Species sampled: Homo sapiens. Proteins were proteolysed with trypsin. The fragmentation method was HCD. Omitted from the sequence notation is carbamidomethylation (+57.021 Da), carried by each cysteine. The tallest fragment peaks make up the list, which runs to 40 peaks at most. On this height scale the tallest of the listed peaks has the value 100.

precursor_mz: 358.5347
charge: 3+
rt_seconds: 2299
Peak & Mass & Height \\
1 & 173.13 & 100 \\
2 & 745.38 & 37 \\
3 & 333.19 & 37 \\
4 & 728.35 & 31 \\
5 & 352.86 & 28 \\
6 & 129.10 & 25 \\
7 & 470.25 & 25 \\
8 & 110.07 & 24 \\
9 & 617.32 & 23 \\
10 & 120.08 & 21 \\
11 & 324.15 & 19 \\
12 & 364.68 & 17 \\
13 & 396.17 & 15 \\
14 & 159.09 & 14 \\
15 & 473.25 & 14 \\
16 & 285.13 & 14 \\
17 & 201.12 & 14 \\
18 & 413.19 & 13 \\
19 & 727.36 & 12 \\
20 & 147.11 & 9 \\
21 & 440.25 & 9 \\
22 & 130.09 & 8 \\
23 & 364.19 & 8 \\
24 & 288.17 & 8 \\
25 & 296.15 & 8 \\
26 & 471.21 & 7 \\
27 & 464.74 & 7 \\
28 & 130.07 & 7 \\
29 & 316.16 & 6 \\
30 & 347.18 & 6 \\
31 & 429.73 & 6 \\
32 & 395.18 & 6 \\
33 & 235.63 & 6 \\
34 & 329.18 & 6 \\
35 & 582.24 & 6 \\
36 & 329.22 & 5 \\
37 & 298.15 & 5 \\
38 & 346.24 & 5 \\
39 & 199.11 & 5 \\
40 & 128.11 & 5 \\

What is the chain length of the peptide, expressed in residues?
Number of residues: 8.

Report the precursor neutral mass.
M = (m/z − 1.00728) × 3 = 1072.582 Da.

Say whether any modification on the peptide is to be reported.
No reportable modification.

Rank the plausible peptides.
KSIQFHWK
Estimated confidence: 0.99
Runners-up: nothing close

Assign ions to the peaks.
110.07 = immonium H; 120.08 = immonium F; 129.10 = y1-H2O; 130.09 = y1-NH3; 147.11 = y1; 159.09 = immonium W; 173.13 = internal SI-CO; 199.11 = b2-NH3; 201.12 = internal SI; 235.63 = y3^2; 285.13 = internal FH; 296.15 = internal HW-CO; 316.16 = y2-NH3; 324.15 = internal HW; 329.18 = internal SIQ; 329.22 = b3; 333.19 = y2; 352.86 = prec-NH3^3; 364.68 = y5-NH3^2; 413.19 = internal QFH; 429.73 = y6^2; 440.25 = b4-NH3; 464.74 = y7-NH3^2; 470.25 = y3; 471.21 = internal FHW; 473.25 = y7^2; 617.32 = y4; 728.35 = y5-NH3; 745.38 = y5

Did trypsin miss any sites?
Missed cleavage count: 1; located after K1.